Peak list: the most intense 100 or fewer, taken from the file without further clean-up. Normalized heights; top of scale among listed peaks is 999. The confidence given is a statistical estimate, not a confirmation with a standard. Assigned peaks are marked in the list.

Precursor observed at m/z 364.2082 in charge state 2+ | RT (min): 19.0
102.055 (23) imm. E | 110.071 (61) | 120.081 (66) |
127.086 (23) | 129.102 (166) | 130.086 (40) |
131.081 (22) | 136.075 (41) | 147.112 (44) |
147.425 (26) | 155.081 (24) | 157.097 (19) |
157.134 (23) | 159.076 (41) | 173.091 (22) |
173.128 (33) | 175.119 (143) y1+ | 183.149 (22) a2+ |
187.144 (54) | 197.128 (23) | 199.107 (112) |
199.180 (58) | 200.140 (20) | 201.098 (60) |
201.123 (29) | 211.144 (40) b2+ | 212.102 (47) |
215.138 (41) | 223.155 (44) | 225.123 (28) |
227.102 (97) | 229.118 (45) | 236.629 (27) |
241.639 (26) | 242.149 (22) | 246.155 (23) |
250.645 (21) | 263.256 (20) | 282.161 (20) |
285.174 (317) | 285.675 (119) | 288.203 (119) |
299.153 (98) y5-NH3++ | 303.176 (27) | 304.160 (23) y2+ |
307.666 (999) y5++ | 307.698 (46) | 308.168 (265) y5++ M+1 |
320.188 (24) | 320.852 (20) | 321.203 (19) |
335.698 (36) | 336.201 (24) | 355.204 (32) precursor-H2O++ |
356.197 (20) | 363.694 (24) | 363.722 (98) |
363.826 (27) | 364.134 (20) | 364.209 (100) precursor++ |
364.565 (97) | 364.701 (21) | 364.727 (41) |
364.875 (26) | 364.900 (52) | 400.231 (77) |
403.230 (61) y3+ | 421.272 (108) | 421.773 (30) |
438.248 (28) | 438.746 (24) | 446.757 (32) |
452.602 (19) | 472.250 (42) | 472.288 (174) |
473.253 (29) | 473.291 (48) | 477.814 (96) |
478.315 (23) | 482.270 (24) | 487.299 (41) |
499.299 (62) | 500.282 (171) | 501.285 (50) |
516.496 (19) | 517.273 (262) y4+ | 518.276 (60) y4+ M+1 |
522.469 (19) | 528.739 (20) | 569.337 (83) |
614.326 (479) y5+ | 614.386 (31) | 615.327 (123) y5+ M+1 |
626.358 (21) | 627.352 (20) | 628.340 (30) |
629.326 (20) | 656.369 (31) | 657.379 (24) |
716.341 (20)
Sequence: IPNVER (prob. 0.95)
Mods: none | Calculated monoisotopic mass: 726.4024 Da | Mass error: -0.8 ppm | Intensity explained: 40% | Bonds covered: 5 of 5 | Measured neutral mass: 726.402 Da | Order taken from the database: none

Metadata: Experimental condition: run type: standard. Fragmentation was done with HCD. Source: synthetic peptides.